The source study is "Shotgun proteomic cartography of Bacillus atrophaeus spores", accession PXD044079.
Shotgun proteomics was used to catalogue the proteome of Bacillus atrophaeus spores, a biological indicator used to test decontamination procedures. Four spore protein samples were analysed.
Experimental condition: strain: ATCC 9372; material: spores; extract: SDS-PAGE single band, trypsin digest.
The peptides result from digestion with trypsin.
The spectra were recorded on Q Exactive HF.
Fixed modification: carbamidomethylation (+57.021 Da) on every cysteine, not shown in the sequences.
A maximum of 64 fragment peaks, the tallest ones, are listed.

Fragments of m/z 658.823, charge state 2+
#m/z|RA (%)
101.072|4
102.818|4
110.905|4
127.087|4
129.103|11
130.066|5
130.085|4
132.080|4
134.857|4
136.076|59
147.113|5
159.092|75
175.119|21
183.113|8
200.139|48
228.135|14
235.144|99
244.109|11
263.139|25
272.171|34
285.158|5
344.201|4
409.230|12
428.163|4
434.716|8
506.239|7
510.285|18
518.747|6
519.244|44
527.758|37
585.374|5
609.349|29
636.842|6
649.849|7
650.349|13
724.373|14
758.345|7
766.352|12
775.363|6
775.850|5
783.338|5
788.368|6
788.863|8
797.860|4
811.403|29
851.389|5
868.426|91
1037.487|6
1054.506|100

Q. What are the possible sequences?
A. YVWGSDVTHPR (secure)

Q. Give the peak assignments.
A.
Imm-Y	136.076
Imm-W	159.092
y1	175.119
a2	235.144
int(WG)	244.109
b2	263.139
y2	272.171
y3	409.230
y8++	434.716
b4	506.239
y9-H2O++	518.747
y9-NH3++	519.244
y9++	527.758
y5	609.349
y6	724.373
y7	811.403
y8	868.426
y9-NH3	1037.487
y9	1054.506